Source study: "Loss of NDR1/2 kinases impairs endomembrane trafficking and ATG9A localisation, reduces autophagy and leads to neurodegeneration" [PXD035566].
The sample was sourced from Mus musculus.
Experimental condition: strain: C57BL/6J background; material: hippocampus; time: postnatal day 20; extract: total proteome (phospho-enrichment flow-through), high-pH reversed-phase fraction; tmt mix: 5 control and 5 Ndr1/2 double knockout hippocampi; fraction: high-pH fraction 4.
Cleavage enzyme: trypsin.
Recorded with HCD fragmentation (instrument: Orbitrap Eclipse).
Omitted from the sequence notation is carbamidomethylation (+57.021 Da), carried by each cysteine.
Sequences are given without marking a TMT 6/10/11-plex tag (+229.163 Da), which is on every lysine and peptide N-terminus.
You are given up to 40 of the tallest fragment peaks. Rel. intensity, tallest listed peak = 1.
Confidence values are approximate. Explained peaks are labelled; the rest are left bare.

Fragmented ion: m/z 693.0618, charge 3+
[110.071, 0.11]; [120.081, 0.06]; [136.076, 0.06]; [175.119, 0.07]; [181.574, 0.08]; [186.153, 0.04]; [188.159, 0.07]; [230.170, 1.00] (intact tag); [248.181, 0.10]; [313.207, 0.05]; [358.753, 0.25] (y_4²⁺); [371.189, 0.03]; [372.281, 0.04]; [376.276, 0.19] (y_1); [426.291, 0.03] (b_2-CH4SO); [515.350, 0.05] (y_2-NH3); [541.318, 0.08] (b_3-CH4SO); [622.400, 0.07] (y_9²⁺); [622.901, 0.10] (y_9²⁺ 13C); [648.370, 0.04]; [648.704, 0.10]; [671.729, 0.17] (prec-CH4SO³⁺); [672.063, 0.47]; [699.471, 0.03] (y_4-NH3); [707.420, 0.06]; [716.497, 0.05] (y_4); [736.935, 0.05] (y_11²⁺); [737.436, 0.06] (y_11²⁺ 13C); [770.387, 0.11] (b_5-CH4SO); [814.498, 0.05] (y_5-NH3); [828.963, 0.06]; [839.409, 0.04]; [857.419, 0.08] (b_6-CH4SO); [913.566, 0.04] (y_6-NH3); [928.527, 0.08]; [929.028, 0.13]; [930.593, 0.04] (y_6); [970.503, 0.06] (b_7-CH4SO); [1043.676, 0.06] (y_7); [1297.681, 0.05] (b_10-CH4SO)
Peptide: M[+15.9949]LDNDSILVDAIRK
Conf.: very likely, 90%
Modifications: oxidation on M1; Calculated monoisotopic mass: 2076.1655 Da; Cleavages seen: 6 of 13; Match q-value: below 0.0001; Source protein: CCR4-NOT transcription complex subunit 3 (Cnot3, Q8K0V4); Location: 189-202; Protein's organism: Mus musculus; Precursor neutral mass: 2076.164 Da; Stretches of unproven order: M1-D3, N4-D5, S6-I7, V9-D10, A11-R13